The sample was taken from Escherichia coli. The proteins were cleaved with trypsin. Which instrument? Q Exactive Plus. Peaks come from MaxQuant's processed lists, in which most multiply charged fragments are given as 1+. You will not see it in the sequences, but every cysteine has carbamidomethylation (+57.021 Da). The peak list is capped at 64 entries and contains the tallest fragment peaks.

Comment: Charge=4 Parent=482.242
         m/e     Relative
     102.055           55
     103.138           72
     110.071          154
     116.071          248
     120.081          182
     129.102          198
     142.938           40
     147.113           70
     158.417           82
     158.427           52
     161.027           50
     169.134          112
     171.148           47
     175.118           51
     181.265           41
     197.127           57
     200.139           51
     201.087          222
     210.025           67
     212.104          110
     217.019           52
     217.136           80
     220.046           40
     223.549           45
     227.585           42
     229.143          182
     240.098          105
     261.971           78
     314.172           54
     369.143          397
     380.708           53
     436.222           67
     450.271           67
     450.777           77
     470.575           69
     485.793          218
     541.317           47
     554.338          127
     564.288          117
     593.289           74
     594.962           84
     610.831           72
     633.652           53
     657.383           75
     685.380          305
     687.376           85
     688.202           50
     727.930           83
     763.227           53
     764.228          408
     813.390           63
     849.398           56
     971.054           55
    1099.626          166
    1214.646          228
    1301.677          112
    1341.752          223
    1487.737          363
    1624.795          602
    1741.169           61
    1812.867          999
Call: LGMHDASDEALRVELNR
Match confidence: near certain
Next best: -
Formula: C79H132N26O28S
Matched intensity: 39%
Cleavages seen: 9 of 16
From protein: Esterase FrsA (frsA, Q8X7N7)
Position in protein: 325-341
Taxon: Escherichia coli
Order not shown by the fragments: G2-M3, D5-A6, L11-N16
Explained peaks:
1812.867 → y16
1624.795 → y14
1487.737 → y13
1214.646 → y10
485.793 → y8 2+
1099.626 → y9
110.071 → imm. H
1301.677 → y11
450.777 → y7 2+ M+1
450.271 → y7 2+
102.055 → imm. E
314.172 → EAL internal
175.118 → y1
541.317 → y9-H2O 2+